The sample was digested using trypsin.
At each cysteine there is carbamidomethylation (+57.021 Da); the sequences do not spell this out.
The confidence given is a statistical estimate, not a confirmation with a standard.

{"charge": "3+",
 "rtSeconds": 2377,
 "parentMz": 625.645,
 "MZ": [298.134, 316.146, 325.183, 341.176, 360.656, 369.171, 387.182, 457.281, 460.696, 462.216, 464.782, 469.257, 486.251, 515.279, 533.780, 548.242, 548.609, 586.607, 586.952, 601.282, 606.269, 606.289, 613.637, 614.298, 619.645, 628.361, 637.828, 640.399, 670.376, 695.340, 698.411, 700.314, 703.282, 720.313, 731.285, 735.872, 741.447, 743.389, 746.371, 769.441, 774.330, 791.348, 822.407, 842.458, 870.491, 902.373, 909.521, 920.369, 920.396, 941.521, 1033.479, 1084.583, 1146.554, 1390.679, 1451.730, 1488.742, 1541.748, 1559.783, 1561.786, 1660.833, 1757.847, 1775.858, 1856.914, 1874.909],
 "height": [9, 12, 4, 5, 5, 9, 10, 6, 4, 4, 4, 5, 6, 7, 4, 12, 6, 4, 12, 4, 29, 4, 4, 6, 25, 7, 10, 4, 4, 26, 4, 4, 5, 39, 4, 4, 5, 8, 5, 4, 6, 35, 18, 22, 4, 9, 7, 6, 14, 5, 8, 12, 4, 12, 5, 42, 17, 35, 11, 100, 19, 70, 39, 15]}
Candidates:
* VDTAVDKLLEANGSDEAK - 0.99
Modifications: none
Formula: C78H131N21O32
Calculated monoisotopic mass: 1873.9269 Da
Share of listed intensity explained: 72%
Marked peaks: 462.216 -> y4, 606.269 -> y6, 720.313 -> y7, 360.656 -> y7++, 791.348 -> y8, 920.396 -> y9, 460.696 -> y9++, 1033.479 -> y10, 1146.554 -> y11, 637.828 -> y12++, 695.340 -> y13++, 1488.742 -> y14, 1559.783 -> y15, 1660.833 -> y16, 1775.858 -> y17, 316.146 -> b3, 387.182 -> b4, 486.251 -> b5, 601.282 -> b6, 842.458 -> b8, 1084.583 -> b10, 703.282 -> y7-NH3, 774.330 -> y8-NH3, 902.373 -> y9-H2O, 735.872 -> y14-H2O++, 822.407 -> y16-NH3++, 1757.847 -> y17-H2O, 298.134 -> b3-H2O, 369.171 -> b4-H2O, 619.645 -> precursor-H2O+++, 1874.909 -> precursor